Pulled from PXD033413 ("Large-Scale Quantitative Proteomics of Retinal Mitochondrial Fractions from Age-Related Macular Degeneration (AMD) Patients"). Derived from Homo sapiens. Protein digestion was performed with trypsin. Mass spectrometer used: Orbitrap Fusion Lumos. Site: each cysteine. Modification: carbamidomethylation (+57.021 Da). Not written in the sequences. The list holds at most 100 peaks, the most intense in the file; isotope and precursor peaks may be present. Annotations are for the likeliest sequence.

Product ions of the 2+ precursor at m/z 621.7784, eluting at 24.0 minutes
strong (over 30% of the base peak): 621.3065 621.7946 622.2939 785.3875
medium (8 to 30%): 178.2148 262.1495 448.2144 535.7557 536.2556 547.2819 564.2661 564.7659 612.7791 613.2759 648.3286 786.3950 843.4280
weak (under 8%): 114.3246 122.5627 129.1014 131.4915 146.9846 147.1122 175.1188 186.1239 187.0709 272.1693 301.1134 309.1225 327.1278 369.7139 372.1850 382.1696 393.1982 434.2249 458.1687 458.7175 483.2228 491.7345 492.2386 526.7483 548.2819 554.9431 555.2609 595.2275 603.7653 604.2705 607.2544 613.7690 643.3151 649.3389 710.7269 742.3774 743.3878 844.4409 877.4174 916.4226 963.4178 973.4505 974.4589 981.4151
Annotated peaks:
y1+: 175.1188
y2+: 262.1495
y4+: 448.2144
y5+: 547.2819
y6+: 648.3286
y7+: 785.3875
y7++: 393.1982
y8+: 916.4226
y8++: 458.7175
y9+: 973.4505
y10++: 535.7557
y11++: 564.2661
b4+: 327.1278
b5+: 458.1687
b6+: 595.2275
b10+: 981.4151
y10-H2O++: 526.7483
y11-H2O++: 555.2609
b4-H2O+: 309.1225
prec-H2O++: 612.7791
int(GE): 187.0709
y10++ isotope: 536.2556
y5+ isotope: 548.2819
y11++ isotope: 564.7659
prec-H2O++ isotope: 613.2759
y7+ isotope: 786.3950
y9+ isotope: 974.4589
Plausible peptides:
#1 N(deam)GPGMHTVGESR (99%)
Modified residues: deamidation on N1
Molecular formula: C49H79N17O19S
Monoisotopic mass: 1241.5459 Da
Error: -2.9 ppm
Share of listed intensity explained: 44%
Protein match: Beta,beta-carotene 15,15'-dioxygenase (BCO1, Q9HAY6)
Residues: 35-46
Organism: Homo sapiens